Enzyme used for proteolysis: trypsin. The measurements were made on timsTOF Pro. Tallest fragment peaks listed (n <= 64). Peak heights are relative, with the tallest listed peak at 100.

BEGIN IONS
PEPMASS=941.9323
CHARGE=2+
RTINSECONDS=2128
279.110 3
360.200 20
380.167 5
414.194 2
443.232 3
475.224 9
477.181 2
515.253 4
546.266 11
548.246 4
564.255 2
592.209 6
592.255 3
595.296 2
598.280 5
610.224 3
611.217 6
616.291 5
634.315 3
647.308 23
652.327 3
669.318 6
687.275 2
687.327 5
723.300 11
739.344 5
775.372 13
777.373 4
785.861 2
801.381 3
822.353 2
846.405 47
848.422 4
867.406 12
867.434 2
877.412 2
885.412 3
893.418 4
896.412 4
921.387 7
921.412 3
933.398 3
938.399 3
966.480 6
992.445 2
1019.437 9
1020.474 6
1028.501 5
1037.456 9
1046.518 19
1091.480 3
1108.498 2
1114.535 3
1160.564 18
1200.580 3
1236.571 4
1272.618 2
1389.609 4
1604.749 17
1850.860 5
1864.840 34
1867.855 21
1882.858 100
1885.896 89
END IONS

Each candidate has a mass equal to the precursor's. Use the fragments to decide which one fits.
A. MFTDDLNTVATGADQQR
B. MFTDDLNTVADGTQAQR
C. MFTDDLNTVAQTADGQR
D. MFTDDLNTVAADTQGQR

C, sequence MFTDDLNTVAQTADGQR. Matched b and y ions by option: 12 for A, 11 for B, 16 for C and 12 for D.

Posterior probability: 99%
Annotation:
360.20  y3
380.17  b3
475.22  y4
477.18  b4-H2O
515.25  y10-NH3²⁺
546.27  y5
592.21  b5-H2O
610.22  b5
647.31  y6
723.30  b6
775.37  y7
846.41  y8
867.41  y16-H2O²⁺
938.40  b8
1019.44  b9-H2O
1028.50  y10-H2O
1037.46  b9
1046.52  y10
1091.48  b10-NH3
1108.50  b10
1160.56  y11
1236.57  b11
1604.75  y15
1882.86  precursor